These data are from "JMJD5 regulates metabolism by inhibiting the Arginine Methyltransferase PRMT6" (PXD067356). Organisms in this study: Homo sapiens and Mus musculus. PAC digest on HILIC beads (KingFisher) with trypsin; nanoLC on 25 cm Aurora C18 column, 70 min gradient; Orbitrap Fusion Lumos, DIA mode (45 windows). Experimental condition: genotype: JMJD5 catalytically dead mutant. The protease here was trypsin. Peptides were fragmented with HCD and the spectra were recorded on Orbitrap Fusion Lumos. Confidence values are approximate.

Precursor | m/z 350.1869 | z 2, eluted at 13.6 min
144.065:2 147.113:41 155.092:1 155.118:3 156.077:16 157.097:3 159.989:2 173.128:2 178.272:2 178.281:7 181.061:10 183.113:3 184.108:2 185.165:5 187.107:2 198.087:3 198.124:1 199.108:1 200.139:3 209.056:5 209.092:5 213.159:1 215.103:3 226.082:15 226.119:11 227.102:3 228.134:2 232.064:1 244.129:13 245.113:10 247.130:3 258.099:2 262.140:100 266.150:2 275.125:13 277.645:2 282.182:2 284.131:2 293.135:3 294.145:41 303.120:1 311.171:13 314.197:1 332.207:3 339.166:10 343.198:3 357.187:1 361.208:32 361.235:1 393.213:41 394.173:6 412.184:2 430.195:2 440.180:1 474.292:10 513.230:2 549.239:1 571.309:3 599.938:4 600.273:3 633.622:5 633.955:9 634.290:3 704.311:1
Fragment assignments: 147.113 -> y1 | 262.140 -> y2 | 361.208 -> y3 | 474.292 -> y4 | 226.082 -> b3 | 339.166 -> b4 | 244.129 -> y2-H2O | 245.113 -> y2-NH3 | 343.198 -> y3-H2O | 571.309 -> y6-NH3 | 209.056 -> b3-NH3 | 198.087 -> a3 | 311.171 -> a4 | 185.165 -> int IV-CO | 187.107 -> int VD-CO | 213.159 -> int IV | 215.103 -> int VD | 228.134 -> int GGI
Top candidate: [Gln->pyro-Glu]-QGGIVDK
Probability: 0.95
Chemical formula: C30H50N8O11; Calculated monoisotopic mass: 698.3599 Da; Precursor error: -0.9 ppm; Matched intensity: 53%; Bonds covered: 4 of 6; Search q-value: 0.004; Neutral mass: 698.359 Da